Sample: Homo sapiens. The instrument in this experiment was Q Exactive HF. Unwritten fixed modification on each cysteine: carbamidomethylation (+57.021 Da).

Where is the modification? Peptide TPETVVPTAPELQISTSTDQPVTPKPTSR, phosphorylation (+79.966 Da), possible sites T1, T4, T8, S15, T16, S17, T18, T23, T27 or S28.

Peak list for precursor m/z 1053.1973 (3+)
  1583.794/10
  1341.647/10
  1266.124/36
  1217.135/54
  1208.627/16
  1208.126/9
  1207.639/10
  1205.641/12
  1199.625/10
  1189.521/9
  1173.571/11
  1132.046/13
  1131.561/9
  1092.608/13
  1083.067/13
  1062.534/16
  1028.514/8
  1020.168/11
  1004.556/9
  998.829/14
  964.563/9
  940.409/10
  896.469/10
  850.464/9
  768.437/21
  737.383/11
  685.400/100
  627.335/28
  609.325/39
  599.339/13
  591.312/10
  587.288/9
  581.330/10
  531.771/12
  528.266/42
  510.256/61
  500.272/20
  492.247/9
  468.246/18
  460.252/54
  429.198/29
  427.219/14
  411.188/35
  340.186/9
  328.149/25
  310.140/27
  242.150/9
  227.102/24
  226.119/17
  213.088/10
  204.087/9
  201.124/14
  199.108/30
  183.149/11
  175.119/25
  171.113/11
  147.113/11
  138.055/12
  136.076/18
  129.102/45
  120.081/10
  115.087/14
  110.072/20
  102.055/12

The peptide is TPETVVPTAPELQISTSTDQPVT[+79.9663]PKPTSR, with the modification on T23. Compatible with y4 at 460.252 and y6 at 685.400: T23. Not compatible: T27. Putting the modification on T23 matches y9^2 at 531.771 and y9 at 1062.534; putting it on T18 does not. ion(s): y4 at 460.252 and y6 at 685.400 | fits: T23 | does not fit: S28.

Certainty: very high
Fragment assignments: {"102.055": "imm E", "171.113": "a2", "175.119": "y1", "199.108": "b2", "201.124": "TV internal", "226.119": "QP internal", "227.102": "PE internal", "242.150": "LQ internal", "310.140": "b3-H2O", "328.149": "b3", "340.186": "PEL internal", "411.188": "b4-H2O", "427.219": "PETV internal", "429.198": "b4", "460.252": "y4", "468.246": "PELQ internal", "500.272": "a5", "510.256": "b5-H2O", "528.266": "b5", "531.771": "y9^2", "581.330": "PELQI internal", "587.288": "y10-NH3^2", "599.339": "a6", "609.325": "b6-H2O", "627.335": "b6", "685.400": "y6", "768.437": "y7-H3PO4", "896.469": "b9", "964.563": "y9-H3PO4", "1062.534": "y9", "1092.608": "y10-H3PO4", "1131.561": "y20^2", "1132.046": "y20^2 13C", "1173.571": "y10-NH3", "1207.639": "y11-H3PO4", "1217.135": "y23-H3PO4^2", "1266.124": "y23^2", "1583.794": "y15-H3PO4"}